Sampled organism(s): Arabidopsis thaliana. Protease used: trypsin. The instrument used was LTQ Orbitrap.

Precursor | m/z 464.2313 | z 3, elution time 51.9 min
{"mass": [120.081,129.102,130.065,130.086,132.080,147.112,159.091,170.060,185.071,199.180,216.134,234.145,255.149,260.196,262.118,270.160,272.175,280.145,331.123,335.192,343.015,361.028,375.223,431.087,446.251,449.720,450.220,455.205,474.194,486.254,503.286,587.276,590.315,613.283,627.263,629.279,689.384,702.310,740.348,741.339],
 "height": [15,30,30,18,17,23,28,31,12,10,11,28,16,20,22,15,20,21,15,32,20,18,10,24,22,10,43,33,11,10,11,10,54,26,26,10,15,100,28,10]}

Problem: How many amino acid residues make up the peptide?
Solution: Its length is 12 residues.

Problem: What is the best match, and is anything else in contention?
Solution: SDRDLDVSQDLK
Probability correct: 0.99
Competing matches: -

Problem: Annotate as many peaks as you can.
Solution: 147.112 y1; 260.196 y2; 375.223 y3; 503.286 y4; 590.315 y5; 689.384 y6; 474.194 b4; 587.276 b5; 702.310 b6; 129.102 y1-H2O; 130.086 y1-NH3; 486.254 y4-NH3; 331.123 internal SQD